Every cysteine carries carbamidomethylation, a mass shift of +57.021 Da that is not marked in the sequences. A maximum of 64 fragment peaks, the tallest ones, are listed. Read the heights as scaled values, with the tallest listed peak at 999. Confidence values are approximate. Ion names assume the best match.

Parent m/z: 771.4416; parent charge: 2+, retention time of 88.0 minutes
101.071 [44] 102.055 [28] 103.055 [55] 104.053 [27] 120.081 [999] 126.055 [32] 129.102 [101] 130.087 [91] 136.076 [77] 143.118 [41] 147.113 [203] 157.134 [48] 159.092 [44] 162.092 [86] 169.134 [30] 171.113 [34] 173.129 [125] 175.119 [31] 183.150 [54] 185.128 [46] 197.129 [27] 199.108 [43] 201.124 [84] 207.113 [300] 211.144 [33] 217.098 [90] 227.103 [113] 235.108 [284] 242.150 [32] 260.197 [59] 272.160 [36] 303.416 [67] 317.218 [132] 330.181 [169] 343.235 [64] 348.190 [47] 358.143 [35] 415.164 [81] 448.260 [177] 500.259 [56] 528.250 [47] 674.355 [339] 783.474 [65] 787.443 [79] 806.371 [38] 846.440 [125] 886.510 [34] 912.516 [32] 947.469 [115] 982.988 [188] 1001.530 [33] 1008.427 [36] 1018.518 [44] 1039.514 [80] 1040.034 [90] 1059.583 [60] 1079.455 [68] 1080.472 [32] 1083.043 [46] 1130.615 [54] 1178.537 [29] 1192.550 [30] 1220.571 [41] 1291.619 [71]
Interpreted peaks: 175.119 = y1+ | 783.474 = y7+ | 912.516 = y8+ | 1059.583 = y9+ | 1130.615 = y10+ | 171.113 = b2+ | 143.118 = a2+ | 101.071 = Q immonium | 102.055 = E immonium | 120.081 = F immonium
Possible identities:
#1 LGIQAFQ[Deamidated]PILVEGR 65%
#2 TLPLARSSARAAEAK 10%
#3 another sequence or form 25%
The fragments do not clearly separate these candidates.
Neutral mass: 1540.869 Da

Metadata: The peptides come from proteins digested with trypsin. Fragmentation = HCD.